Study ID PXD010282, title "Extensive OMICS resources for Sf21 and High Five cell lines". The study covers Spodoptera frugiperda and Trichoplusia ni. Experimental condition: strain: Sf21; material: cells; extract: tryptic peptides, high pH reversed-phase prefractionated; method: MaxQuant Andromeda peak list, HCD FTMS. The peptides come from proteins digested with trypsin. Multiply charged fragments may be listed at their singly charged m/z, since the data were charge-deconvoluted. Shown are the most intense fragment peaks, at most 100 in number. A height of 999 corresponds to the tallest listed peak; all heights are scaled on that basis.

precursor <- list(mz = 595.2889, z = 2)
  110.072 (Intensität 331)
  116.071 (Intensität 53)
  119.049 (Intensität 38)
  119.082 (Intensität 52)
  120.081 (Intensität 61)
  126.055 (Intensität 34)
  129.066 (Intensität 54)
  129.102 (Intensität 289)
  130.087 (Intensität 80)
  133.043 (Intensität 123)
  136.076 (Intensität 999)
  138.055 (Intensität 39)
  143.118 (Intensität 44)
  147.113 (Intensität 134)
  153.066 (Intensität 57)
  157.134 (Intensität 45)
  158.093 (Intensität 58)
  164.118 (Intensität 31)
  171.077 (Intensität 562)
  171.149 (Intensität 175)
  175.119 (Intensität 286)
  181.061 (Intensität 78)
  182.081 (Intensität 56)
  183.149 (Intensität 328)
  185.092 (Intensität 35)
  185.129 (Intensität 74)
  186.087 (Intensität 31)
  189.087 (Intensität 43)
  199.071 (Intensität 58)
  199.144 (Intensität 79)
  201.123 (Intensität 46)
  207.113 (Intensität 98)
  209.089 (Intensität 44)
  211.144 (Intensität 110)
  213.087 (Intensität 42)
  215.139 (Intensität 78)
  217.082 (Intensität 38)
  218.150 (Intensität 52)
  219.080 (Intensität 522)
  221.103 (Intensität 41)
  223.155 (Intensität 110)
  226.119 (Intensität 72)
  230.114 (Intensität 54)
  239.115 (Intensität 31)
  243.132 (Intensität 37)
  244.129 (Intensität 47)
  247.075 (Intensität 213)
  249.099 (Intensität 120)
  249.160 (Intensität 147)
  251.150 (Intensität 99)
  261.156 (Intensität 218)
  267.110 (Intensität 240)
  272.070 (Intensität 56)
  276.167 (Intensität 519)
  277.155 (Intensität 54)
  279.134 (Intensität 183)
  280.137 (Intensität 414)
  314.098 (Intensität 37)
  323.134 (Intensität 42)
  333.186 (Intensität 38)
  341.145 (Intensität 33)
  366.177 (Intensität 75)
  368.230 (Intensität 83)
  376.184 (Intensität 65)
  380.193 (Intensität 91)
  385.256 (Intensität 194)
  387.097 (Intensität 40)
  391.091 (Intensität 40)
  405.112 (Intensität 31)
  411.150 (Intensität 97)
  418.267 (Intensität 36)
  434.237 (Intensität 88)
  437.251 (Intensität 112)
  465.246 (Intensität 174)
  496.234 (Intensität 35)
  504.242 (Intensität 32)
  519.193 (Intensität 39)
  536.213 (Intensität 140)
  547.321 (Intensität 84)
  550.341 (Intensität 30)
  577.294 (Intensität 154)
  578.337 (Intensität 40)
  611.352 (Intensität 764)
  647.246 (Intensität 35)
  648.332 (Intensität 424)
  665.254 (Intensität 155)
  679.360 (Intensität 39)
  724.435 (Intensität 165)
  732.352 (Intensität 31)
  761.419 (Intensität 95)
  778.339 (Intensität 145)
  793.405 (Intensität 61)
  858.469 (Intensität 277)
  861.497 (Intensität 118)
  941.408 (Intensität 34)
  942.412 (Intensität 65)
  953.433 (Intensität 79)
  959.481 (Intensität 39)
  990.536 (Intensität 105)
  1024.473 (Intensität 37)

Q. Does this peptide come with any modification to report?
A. No.

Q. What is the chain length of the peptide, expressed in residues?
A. Length: 11 residues.

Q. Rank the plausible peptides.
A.
#1 ESDPIASVDTR (0.99)

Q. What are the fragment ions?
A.
ion	m/z
y2+	276.17
y6+	648.33
y1+	175.12
y8+	858.47
y5+	577.29
b4-H2O+	411.15
y7+	761.42
y1-NH3+	158.09
b2-H2O+	199.07
a2+	189.09
b2+	217.08
b3-H2O+	314.10

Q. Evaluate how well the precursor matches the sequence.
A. The m/z calculates to 595.2884, so the error is +0.8 ppm.